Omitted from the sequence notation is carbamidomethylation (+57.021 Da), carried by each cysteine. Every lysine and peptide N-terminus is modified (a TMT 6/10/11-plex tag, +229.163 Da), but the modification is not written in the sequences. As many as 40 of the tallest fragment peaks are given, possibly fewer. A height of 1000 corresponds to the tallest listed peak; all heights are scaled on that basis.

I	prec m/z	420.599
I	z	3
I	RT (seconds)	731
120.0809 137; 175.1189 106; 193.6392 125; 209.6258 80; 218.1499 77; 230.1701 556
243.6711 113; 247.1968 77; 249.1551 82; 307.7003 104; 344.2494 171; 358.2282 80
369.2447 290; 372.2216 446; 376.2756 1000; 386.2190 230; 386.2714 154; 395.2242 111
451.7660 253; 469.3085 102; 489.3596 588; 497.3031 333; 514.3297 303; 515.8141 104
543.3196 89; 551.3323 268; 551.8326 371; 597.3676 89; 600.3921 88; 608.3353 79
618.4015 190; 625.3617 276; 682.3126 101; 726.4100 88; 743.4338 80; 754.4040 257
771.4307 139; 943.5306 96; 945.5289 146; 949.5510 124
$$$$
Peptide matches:
* RGAGAELK | tentative
* RQGAELK | doubtful
Different peptides fit this precursor.
Labelled peaks (top candidate): 193.6392 (b1++); 230.1701 (cleaved tag); 249.1551 (b3-NH3++); 376.2756 (y1+); 386.2190 (b6++); 386.2714 (b1+); 489.3596 (y2+); 497.3031 (b3-NH3+); 514.3297 (b3+); 600.3921 (y3-H2O+); 618.4015 (y3+); 625.3617 (b5-NH3+); 743.4338 (a6+); 754.4040 (b6-NH3+); 771.4307 (b6+)

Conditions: The specimen is from Homo sapiens. The sample: run type: fraction series; material: cells; fraction: 4. Digested with trypsin. Fragment spectra were generated by HCD and measured on Q Exactive HF.